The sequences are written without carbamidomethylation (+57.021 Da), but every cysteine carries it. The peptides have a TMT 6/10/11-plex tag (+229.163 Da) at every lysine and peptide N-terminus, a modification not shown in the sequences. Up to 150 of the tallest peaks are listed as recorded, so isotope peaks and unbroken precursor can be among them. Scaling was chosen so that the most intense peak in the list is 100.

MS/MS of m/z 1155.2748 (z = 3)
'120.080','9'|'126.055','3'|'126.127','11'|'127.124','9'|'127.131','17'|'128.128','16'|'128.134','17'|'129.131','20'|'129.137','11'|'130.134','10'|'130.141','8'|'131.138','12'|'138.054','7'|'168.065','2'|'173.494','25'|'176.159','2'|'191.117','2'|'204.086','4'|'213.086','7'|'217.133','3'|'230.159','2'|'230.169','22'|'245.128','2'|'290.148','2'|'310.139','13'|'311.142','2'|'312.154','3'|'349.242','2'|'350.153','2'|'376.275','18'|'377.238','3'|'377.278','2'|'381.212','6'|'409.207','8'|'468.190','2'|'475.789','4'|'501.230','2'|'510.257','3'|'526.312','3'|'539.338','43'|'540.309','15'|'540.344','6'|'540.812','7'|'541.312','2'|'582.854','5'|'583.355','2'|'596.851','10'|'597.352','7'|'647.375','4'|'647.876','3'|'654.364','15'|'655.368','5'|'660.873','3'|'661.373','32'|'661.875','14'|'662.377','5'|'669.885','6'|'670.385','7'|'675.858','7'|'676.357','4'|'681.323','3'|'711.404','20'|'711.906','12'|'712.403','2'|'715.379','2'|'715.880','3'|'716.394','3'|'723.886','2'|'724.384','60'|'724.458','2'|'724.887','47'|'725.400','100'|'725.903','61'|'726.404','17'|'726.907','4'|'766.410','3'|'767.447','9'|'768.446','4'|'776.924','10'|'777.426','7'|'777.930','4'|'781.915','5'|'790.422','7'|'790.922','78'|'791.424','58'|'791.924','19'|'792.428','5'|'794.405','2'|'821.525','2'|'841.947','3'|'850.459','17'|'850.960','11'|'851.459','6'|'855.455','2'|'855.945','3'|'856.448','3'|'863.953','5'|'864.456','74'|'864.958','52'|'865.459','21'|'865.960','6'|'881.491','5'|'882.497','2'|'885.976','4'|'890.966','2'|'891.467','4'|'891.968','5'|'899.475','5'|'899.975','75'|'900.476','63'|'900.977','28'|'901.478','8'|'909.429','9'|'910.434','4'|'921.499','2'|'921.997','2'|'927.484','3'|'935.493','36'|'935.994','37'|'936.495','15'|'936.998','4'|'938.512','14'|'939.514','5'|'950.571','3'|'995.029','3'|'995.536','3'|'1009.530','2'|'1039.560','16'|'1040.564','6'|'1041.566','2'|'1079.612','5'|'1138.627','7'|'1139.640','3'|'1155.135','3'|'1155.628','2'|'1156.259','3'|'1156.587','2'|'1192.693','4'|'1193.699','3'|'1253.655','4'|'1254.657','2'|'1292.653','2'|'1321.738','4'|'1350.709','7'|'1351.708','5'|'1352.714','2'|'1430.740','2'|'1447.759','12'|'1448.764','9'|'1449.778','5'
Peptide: FSKEEIEQMFAAFPPDVTGNLDYK [high, 99%]
Mods: only the fixed ones
Chemical formula: C151[13C]12H246N31[15N]3O46S
Error: +1.0 ppm
Matched intensity: 85%
Backbone bonds with an ion: 22 of 23
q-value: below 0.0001
Order not shown by the fragments: S2-K3
Labelled peaks: 120.080 = imm(F), 126.127 = reporter ion, 127.124 = reporter ion, 127.131 = reporter ion, 128.128 = reporter ion, 128.134 = reporter ion, 129.131 = reporter ion, 129.137 = reporter ion, 130.134 = reporter ion, 130.141 = reporter ion, 131.138 = reporter ion, 213.086 = internal PD, 217.133 = internal FP-CO, 230.169 = intact tag, 245.128 = internal FP, 290.148 = internal FAA, 310.139 = internal PPD, 311.142 = internal PPD M+1, 312.154 = internal PDV, 349.242 = a1, 350.153 = internal MFA, 376.275 = y1, 377.238 = b1, 377.278 = y1 M+1, 409.207 = internal PPDV, 475.789 = b4 2+, 510.257 = internal PPDVT, 539.338 = y2, 540.309 = b5 2+, 540.344 = y2 M+1, 540.812 = b5 2+ M+1, 541.312 = b5 2+ M+2, 596.851 = b6 2+, 597.352 = b6 2+ M+1, 654.364 = y3, 655.368 = y3 M+1, 661.373 = b7 2+, 661.875 = b7 2+ M+1, 662.377 = b7 2+ M+2, 675.858 = y10 2+, 676.357 = y10 2+ M+1, 715.379 = y11-H2O 2+, 715.880 = y11-H2O 2+ M+1, 716.394 = b8-H2O 2+, 724.384 = y11 2+, 724.887 = y11 2+ M+1, 725.400 = b8 2+, 725.903 = b8 2+ M+1, 726.404 = b8 2+ M+2, 726.907 = b8 2+ M+3, 767.447 = y4, 768.446 = y4 M+1, 781.915 = b9-H2O 2+, 790.922 = b9 2+, 791.424 = b9 2+ M+1, 791.924 = b9 2+ M+2, 792.428 = b9 2+ M+3, 821.525 = b3, 855.455 = b10-H2O 2+, 855.945 = b10-NH3 2+, 856.448 = b10-NH3 2+ M+1, 864.456 = b10 2+, 864.958 = b10 2+ M+1, 865.459 = b10 2+ M+2, 865.960 = b10 2+ M+3, 881.491 = y5, 882.497 = y5 M+1, 890.966 = b11-H2O 2+, 891.467 = b11-NH3 2+, 891.968 = b11-NH3 2+ M+1, 899.975 = b11 2+, 900.476 = b11 2+ M+1, 900.977 = b11 2+ M+2, 901.478 = b11 2+ M+3, 935.493 = b12 2+, 935.994 = b12 2+ M+1, 936.495 = b12 2+ M+2, 936.998 = b12 2+ M+3, 938.512 = y6, 939.514 = y6 M+1, 950.571 = b4, 1039.560 = y7, 1040.564 = y7 M+1, 1041.566 = y7 M+2, 1079.612 = b5, 1138.627 = y8, 1192.693 = b6, 1193.699 = b6 M+1, 1253.655 = y9, 1254.657 = y9 M+1, 1321.738 = b7, 1350.709 = y10, 1351.708 = y10 M+1, 1352.714 = y10 M+2, 1430.740 = y11-NH3, 1447.759 = y11, 1448.764 = y11 M+1, 1449.778 = y11 M+2

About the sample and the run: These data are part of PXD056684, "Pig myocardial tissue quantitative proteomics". Species sampled: Sus scrofa domesticus. Conditions of this sample: strain: Large White; material: myocardial tissue. Digestion of the proteins employed trypsin. The instrument in this experiment was Orbitrap Fusion; ions were fragmented by HCD.